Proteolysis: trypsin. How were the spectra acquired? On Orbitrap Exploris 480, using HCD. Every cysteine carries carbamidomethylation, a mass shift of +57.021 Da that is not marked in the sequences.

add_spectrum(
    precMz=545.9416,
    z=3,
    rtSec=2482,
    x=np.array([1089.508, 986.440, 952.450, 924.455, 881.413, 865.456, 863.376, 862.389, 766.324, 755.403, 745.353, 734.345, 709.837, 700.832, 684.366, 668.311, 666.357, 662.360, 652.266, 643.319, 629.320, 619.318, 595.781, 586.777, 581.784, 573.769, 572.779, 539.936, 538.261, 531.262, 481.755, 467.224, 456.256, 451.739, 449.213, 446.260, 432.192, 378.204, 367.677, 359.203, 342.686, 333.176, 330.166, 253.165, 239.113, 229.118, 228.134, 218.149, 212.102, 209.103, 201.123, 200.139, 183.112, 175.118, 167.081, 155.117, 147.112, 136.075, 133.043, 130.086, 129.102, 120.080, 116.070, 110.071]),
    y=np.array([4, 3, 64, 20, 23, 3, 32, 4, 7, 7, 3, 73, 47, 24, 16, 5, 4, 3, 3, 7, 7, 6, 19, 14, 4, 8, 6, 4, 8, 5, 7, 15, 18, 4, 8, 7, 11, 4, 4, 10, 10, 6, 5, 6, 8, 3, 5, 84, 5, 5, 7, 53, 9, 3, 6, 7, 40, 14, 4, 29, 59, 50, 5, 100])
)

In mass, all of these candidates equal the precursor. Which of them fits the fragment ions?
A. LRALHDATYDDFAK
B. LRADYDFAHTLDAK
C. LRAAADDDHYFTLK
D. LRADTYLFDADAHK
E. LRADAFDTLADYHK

The answer is B.

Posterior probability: 99%
What each peak is: 110.07: imm H | 120.08: imm F | 129.10: y1-H2O+ | 130.09: y1-NH3+ | 136.08: imm Y | 147.11: y1+ | 200.14: y2-H2O+ | 201.12: y2-NH3+ | 209.10: int. AH | 218.15: y2+ | 229.12: int. LD | 239.11: int. HT | 253.17: b2-NH3+ | 330.17: int. TLD | 333.18: y3+ | 342.69: y6++ | 367.68: b6++ | 378.20: y7++ | 446.26: y4+ | 451.74: y8++ | 456.26: b4+ | 467.22: int. HTLD | 539.94: precursor-H2O+++ | 581.78: y10-H2O++ | 586.78: b10-H2O++ | 595.78: b10++ | 619.32: b5+ | 643.32: b11-H2O++ | 666.36: y6-H2O+ | 684.37: y6+ | 700.83: b12-H2O++ | 709.84: b12++ | 734.35: b6+ | 745.35: b13++ | 755.40: y7+ | 881.41: b7+ | 924.46: a8+ | 952.45: b8+ | 1089.51: b9+